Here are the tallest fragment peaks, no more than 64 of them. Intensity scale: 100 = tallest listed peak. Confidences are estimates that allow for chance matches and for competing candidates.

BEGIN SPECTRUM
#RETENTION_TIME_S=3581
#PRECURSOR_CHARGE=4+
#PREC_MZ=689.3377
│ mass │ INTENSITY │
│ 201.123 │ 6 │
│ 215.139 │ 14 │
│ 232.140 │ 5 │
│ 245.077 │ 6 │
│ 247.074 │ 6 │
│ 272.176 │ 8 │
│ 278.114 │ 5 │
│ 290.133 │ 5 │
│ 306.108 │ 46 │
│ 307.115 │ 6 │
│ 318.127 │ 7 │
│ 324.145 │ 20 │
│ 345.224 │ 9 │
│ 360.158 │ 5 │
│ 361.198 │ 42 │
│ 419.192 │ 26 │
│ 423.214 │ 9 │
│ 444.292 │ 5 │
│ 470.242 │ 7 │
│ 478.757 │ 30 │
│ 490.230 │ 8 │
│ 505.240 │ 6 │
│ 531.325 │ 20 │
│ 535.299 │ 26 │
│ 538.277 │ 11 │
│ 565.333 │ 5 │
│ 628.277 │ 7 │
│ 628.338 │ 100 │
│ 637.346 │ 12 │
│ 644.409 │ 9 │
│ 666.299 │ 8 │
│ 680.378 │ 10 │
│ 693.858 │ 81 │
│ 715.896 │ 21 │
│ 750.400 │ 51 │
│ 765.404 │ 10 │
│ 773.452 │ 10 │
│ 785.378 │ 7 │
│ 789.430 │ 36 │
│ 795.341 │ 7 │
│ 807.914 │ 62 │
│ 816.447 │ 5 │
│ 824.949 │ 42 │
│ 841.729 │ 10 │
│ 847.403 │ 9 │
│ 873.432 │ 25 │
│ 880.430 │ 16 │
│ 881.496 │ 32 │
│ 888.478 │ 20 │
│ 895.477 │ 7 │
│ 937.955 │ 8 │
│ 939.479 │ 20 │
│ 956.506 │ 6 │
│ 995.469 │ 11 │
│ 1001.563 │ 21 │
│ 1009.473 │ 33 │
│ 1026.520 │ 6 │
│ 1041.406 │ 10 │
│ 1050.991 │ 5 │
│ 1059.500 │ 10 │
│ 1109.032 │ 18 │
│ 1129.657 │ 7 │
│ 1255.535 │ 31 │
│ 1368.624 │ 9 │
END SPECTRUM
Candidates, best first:
* TLWHVQDEMDLMWIPVRNEWR	0.99
Modified residues: none | Chemical formula: C125H184N34O33S2 | Calculated monoisotopic mass: 2753.3206 Da | Cleavages seen: 14 of 20 | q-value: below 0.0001 | Source protein: 2,3-bisphosphoglycerate-dependent phosphoglycerate mutase (gpmA, Q0KET8) | Position in protein: 64-84 | Species: Cupriavidus necator | Order not fixed by the main ion series: T1-L2, P15-E19, W20-R21
Fragment assignments: b2 at 215.139 | internal DE at 245.077 | internal MD at 247.074 | internal MW-CO at 290.133 | internal MW at 318.127 | internal WH at 324.145 | internal MDL at 360.158 | y2 at 361.198 | internal WHV at 423.214 | y7-NH3 2+ at 470.242 | y7 2+ at 478.757 | b8 2+ at 505.240 | y8 2+ at 535.299 | b4 at 538.277 | b10 2+ at 628.277 | y9 2+ at 628.338 | b5 at 637.346 | y10 2+ at 693.858 | y11 2+ at 750.400 | b6 at 765.404 | y18 3+ at 785.378 | y12 2+ at 807.914 | y19 3+ at 847.403 | y13 2+ at 873.432 | b7 at 880.430 | y14 2+ at 937.955 | y7-NH3 at 939.479 | y7 at 956.506 | y15 2+ at 995.469 | b8 at 1009.473 | y16-NH3 2+ at 1050.991 | y16 2+ at 1059.500 | y17 2+ at 1109.032 | b10 at 1255.535 | b11 at 1368.624

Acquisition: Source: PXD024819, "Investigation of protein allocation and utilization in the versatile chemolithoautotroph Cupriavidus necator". Material from Cupriavidus necator H16 was analysed. Sample conditions: strain: H16 (DSM 428); genome: GCA_000009285.2; material: whole cells; setting: chemostat steady state; medium: minimal medium, ammonium limitation (fructose carbon source); dilution rate: 0.20 per hour. Digestion: trypsin. Acquired on Q Exactive HF with HCD.